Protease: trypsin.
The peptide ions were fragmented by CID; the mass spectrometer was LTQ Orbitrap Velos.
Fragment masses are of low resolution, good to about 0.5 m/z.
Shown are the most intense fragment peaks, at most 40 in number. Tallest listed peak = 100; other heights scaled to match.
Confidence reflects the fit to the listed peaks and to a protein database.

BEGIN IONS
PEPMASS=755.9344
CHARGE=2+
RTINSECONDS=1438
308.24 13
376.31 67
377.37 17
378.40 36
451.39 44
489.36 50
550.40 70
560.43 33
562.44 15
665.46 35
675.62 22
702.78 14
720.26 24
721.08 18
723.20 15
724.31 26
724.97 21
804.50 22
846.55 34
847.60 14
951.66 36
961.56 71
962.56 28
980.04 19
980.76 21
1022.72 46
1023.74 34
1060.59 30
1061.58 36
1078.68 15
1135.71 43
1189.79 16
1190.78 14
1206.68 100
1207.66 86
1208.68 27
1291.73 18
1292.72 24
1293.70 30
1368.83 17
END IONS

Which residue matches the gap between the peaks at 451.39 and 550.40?
Between the peaks lies a gap of 99.01, matching valine (V), for which the residue mass is 99.07.

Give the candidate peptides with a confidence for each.
1. [+304.2054]-AIAGNDDVK[+304.2054]: high, 99%

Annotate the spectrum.
b1+ = 376.31, b1+ isotope = 377.37, y1+ = 451.39, b2+ = 489.36, y2+ = 550.40, b3+ = 560.43, y3+ = 665.46, b6+ = 846.55, b6+ isotope = 847.60, y6+ = 951.66, b7+ = 961.56, b7+ isotope = 962.56, y7+ = 1022.72, y7+ isotope = 1023.74, b8+ = 1060.59, y8+ = 1135.71

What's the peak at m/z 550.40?
m/z 550.40 is identified as y2+, representing the last 2 residues (VK), charge 1+.

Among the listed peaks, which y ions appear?
y1, y2, y3, y6, y7 and y8.

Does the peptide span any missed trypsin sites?
It has none.